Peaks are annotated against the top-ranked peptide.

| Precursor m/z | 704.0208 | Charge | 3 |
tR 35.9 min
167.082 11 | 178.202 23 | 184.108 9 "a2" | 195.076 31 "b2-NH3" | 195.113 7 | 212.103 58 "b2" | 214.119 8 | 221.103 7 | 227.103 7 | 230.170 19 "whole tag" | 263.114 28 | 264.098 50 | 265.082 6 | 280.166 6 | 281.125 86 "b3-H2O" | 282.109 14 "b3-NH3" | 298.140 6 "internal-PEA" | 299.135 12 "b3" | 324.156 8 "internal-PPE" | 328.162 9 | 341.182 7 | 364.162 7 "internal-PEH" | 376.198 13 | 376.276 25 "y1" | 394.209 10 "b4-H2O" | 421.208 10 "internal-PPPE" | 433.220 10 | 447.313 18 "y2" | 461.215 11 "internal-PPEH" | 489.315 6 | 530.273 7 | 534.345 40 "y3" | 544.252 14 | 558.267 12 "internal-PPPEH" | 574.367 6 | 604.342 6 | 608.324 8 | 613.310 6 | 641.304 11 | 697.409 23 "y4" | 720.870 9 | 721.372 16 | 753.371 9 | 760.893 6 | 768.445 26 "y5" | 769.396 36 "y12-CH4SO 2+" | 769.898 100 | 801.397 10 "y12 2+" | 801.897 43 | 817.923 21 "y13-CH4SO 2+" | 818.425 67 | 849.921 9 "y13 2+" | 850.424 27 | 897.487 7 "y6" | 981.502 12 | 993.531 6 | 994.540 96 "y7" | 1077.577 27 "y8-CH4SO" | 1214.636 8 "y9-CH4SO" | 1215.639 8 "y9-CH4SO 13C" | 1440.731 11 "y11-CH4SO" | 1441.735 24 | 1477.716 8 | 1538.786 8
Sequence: NPSLPPPEHM[Oxidation]PEAYSAK[TMT6plex] (high)
Modifications: oxidation on M10 and a TMT 6/10/11-plex tag on K17 | Bonds covered: 11 of 16 | Taxon: Mus musculus | Neutral mass: 2109.041 Da | Order taken from the database: N1-P2, P6-M10

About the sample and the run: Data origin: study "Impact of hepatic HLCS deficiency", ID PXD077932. The biological source of the sample is Mus musculus. Study of how liver-specific loss of the biotin ligase Hlcs, which removes all biotin-dependent carboxylation, changes the liver proteome. Livers of 24 h fasted Hlcs floxed mice injected with eGFP (control) or iCre virus were pooled in one TMT 10-plex set and fractionated into 24 fractions. Experimental condition: run type: fraction series; material: liver; genotype: Hlcs floxed; time: 24 h fasted; tmt mix: eGFP-injected control and iCre-injected Hlcs liver knockout; fraction: 7. Digestion protease: trypsin. Which instrument and fragmentation? Orbitrap Fusion Lumos and HCD.